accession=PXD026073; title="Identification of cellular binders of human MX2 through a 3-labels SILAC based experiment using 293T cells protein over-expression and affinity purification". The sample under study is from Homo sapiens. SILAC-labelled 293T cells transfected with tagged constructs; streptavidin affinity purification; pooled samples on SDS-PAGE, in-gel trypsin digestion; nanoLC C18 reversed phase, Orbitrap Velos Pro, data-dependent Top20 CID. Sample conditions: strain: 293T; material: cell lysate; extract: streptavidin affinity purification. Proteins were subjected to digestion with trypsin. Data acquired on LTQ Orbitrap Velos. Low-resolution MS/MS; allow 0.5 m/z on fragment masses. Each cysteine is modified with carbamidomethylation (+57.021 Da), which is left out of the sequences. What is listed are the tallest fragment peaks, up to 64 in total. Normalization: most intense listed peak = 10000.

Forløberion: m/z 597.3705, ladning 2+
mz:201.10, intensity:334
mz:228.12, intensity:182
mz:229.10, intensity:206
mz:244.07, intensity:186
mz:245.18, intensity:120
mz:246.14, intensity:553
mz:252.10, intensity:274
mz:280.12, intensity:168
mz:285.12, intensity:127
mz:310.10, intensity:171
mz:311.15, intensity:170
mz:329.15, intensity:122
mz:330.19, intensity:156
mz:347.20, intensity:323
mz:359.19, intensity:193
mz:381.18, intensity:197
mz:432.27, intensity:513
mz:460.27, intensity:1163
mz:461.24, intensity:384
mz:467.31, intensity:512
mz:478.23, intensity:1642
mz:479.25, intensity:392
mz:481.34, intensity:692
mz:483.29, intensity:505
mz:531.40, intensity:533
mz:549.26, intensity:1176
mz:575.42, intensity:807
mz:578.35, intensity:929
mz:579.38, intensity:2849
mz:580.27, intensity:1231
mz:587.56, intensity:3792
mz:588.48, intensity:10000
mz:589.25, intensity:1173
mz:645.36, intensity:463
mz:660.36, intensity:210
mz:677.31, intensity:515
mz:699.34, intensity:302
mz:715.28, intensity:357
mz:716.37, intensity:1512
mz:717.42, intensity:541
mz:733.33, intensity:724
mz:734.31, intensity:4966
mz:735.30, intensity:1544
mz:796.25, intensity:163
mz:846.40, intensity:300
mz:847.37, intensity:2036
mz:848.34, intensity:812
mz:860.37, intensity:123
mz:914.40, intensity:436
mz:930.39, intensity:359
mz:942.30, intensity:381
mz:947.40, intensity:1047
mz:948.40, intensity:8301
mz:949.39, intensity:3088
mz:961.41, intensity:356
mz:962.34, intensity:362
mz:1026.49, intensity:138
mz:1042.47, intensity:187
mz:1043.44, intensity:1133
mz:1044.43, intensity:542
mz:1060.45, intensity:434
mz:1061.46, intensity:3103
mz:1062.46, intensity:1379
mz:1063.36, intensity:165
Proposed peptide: K[+4.0251]ITIGQAPTEK[+4.0251]
Chance of being right: 99%
Modifications: a SILAC label on K1 and a SILAC label on K11
Elemental formula: C52H84[2H]8N14O17
Calculated mass: 1192.7267 Da
Precursor mass error: -0.2 ppm
Explained intensity: 70%
Bonds covered: 10 of 10
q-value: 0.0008
Order not shown by the fragments: none
Explained peaks: parent-H2O++ = 588.48; y9+ = 948.40; y7+ = 734.31; y10+ = 1061.46; y9+ isotope = 949.39; y8+ = 847.37; y4+ = 478.23; y7+ isotope = 735.30; b7+ = 716.37; y10+ isotope = 1062.46; y5+ = 549.26; b4+ = 460.27; b10+ = 1043.44; y8+ isotope = 848.34; b2+ = 246.14; b7+ isotope = 717.42; y6+ = 677.31; a4+ = 432.27; b6+ = 645.36; b9+ = 914.40; y4+ isotope = 479.25; y9-H2O+ = 930.39; b3+ = 347.20; b7-NH3+ = 699.34; y6-NH3+ = 660.36; b2-NH3+ = 229.10; y3+ = 381.18; b2-H2O+ = 228.12; y2+ = 280.12; b3-NH3+ = 330.19; b3-H2O+ = 329.15